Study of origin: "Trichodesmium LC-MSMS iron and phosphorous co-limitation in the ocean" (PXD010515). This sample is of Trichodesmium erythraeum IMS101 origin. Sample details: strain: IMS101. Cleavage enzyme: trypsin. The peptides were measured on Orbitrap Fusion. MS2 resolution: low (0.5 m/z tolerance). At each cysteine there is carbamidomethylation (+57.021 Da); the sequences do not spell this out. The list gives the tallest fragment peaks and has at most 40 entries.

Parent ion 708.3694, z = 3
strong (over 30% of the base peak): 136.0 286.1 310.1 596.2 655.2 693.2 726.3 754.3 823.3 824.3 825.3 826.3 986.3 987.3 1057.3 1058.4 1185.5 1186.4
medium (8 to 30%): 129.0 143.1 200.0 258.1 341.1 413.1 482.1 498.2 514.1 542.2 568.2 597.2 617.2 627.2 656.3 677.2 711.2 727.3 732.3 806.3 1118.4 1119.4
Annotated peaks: y2 (310.1), y4 (482.1), y5 (596.2), y7 (823.3), y8 (986.3), y9 (1057.3), y11 (1185.5), b2 (286.1), b5 (542.2), b6 (655.2), b7 (754.3), b8 (825.3), b8++ (413.1), b10++ (498.2), y1-H2O (129.0), y6-NH3 (693.2), y7-NH3 (806.3), a2 (258.1), a5 (514.1), a6 (627.2), immonium Y (136.0), y5 isotope (597.2), b6 isotope (656.3), y7 isotope (824.3), b8 isotope (826.3), y8 isotope (987.3), y9 isotope (1058.4), y11 isotope (1186.4)
Top candidate: VWAQGIVAIGAAYLNNGDYK (prob. 99%)
Error: +0.8 ppm
Share of listed intensity explained: 80%
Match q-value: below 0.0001
Protein: Phosphoribosyl-AMP cyclohydrolase (Tery_2918, Q110I9)
Protein positions: 36-55
Species: Trichodesmium erythraeum